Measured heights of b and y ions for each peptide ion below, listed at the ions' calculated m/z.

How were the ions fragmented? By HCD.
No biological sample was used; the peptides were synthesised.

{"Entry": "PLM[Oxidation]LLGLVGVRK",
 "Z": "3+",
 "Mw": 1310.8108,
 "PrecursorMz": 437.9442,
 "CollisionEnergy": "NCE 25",
 "x": [147.113,211.144,230.156,279.690,336.232,358.180,364.742,459.304,471.264,551.344,558.372,584.348,607.886,641.369,728.478,754.453],
 "rel_int": [143,110,105,466,102,149,69,999,140,453,566,71,251,604,217,425],
 "label": ["y1","b2","y4^2","y5^2","y6^2","b3","y7^2","y4","b4","y10^2","y5","b5","y11^2","b6","y7","b7"]}

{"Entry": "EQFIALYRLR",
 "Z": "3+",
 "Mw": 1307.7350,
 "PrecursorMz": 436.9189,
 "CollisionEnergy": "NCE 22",
 "x": [175.119,258.108,304.187,360.729,396.248,405.177,452.790,526.324,590.353],
 "rel_int": [5,31,32,115,807,4,393,999,27],
 "label": ["y1","b2","y4^2","y5^2","y6^2","b3","y7^2","y8^2","y9^2"]}

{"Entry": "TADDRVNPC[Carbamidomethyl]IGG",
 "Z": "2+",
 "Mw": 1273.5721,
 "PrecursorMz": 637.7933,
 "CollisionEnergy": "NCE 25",
 "x": [133.061,173.092,246.145,288.119,386.683,403.146,406.175,435.209,503.228,515.225,551.751,559.247,571.767,600.277,617.271,658.315,716.340,772.358,869.411,872.441,987.468,1029.442,1102.495,1142.526],
 "rel_int": [47,95,153,20,45,9,35,84,597,643,9,39,467,238,53,110,6,999,34,8,20,554,107,52],
 "label": ["y2","b2","y3","b3","b7^2","b4","y4","b8^2","y5","b9^2","y10^2","b5","b10^2","b11^2","y6","b6","y7","b7","b8","y8","y9","b9","y10","b10"]}